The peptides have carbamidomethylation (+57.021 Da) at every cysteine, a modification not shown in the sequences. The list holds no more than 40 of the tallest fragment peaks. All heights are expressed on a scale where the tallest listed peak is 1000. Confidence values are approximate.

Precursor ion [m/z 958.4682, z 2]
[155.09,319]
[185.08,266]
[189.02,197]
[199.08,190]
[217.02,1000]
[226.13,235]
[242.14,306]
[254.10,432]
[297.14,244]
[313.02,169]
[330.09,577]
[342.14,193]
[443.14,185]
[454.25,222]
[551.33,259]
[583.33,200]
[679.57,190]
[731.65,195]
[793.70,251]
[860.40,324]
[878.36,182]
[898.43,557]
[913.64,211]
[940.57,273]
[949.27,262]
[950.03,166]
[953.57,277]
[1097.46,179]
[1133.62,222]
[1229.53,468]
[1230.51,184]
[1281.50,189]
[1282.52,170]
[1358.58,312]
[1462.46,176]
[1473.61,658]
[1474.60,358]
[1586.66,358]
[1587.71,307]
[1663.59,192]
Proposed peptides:
1. SEILDESEDYR[+10.0083]DTVVK[+8.0142]: confident
Modifications: a heavy SILAC label on R11 and a heavy SILAC label on K16
Elemental formula: C68[13C]12H128N14[15N]6O33
Mass error: +2.1 ppm
Source protein: Metal transporter CNNM3 (CNNM3, Q8NE01)
Position in protein: 447-462
Organism: Homo sapiens
Order taken from the database: S1-E2, S7-D9, Y10-D12, T13-V14
Assignments:
y1 155.09
a2 189.02
b2-H2O 199.08
b2 217.02
y2 254.10
b3 330.09
b4 443.14
y4 454.25
y5-H2O 551.33
y13++ 793.70
y7 898.43
p-H2O++ 949.27
y10 1229.53
y10 iso1 1230.51
y11 1358.58
b12 1462.46
y12 1473.61
y12 iso1 1474.60
y13 1586.66
y13 iso1 1587.71

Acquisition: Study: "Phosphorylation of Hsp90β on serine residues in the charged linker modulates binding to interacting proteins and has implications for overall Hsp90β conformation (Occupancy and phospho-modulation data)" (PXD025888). Taxonomy: Homo sapiens. For these measurements the instrument was Orbitrap Fusion. Expect fragment mass errors of up to 0.5 m/z.